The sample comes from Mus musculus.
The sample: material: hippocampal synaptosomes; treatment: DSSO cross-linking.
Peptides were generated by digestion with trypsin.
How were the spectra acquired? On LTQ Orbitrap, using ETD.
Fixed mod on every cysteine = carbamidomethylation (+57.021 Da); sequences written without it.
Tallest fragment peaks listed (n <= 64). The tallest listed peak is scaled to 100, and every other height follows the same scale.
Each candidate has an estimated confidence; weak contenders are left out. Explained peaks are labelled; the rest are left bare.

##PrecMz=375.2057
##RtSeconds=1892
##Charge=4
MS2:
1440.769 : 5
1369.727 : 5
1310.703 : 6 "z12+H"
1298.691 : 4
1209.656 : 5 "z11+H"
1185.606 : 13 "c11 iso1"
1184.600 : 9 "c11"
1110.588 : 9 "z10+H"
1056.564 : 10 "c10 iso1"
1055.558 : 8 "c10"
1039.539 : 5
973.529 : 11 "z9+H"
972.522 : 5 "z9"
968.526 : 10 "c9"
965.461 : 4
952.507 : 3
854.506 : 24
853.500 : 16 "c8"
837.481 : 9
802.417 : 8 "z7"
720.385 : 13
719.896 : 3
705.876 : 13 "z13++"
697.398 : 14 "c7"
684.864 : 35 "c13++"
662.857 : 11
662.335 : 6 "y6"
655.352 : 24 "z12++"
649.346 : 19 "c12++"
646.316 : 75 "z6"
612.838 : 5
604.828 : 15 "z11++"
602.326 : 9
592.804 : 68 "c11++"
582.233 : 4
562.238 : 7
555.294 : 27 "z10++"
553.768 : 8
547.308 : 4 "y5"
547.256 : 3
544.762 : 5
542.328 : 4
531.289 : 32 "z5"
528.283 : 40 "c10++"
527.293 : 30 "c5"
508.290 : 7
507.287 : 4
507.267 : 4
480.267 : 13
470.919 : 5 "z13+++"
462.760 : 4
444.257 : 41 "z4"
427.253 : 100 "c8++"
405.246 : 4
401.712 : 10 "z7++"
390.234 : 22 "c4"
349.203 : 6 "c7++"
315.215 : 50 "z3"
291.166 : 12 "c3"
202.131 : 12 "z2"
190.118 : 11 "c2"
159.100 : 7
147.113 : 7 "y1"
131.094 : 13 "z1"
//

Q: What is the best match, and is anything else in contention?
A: ATTVHAVRDSELAK [99%]